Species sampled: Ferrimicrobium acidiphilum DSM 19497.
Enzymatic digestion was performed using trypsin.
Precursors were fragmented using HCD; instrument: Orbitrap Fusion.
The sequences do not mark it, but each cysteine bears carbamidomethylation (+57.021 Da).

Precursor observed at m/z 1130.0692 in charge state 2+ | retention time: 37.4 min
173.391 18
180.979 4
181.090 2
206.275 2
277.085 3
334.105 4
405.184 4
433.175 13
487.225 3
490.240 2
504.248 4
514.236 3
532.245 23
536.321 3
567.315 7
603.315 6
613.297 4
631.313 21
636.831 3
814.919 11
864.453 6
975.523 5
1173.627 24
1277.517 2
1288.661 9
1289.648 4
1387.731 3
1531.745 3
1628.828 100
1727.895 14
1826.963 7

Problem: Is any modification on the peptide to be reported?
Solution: Yep: oxidation on M1.

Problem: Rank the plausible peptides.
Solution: M[Oxidation]EGVVVPGSVDPTPAGVDFTIR
Estimated probability: 0.99

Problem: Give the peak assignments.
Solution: 277.085 [b2]; 334.105 [b3]; 405.184 [a4]; 433.175 [b4]; 504.248 [a5]; 514.236 [b5-H2O]; 532.245 [b5]; 536.321 [y4]; 567.315 [b6-CH4SO]; 603.315 [a6]; 613.297 [b6-H2O]; 631.313 [b6]; 814.919 [y16 2+]; 864.453 [y17 2+]; 975.523 [y9]; 1173.627 [y11]; 1288.661 [y12]; 1387.731 [y13]; 1628.828 [y16]; 1727.895 [y17]; 1826.963 [y18]

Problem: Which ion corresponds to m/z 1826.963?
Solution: The signal at m/z 1826.963 is annotated y18: the last 18 residues (VVPGSVDPTPAGVDFTIR), charge 1+.

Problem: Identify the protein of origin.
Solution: Cytochrome c-type biogenesis protein CcmE (ccmE, A0A0D8FTD1), residues 73 to 94.